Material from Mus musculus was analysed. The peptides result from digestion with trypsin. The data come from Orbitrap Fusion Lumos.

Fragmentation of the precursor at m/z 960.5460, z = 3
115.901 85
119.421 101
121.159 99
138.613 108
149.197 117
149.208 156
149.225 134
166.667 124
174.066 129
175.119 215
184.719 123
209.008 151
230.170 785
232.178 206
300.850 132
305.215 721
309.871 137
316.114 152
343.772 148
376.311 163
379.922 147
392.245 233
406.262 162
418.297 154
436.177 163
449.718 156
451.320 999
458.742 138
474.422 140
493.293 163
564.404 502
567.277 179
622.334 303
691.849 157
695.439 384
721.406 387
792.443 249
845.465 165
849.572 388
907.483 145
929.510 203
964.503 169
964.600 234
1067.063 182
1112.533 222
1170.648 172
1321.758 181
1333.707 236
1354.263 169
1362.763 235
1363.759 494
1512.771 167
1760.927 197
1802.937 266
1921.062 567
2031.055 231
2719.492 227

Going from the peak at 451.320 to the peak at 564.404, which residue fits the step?
The separation is 113.084, consistent with leucine or isoleucine (L/I) at residue mass 113.084.

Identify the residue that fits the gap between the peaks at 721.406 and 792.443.
Measured gap 71.037 versus residue mass 71.037: a match to alanine (A).

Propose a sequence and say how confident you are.
(+304.21)-STEVANGYK(+304.21)EDIDTALLK(+304.21) (confidence 0.99)

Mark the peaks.
305.215: intact tag
392.245: b1
451.320: y1
493.293: b2
564.404: y2
622.334: b3
721.406: b4
792.443: b5
849.572: y5
964.600: y6
1321.758: y9
1802.937: b11
2031.055: b13

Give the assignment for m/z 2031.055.
m/z 2031.055 is assigned as b13, that is, the first 13 residues (STEVANGYKEDID), charge 1+.

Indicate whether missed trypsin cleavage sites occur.
The peptide has 1, after K9.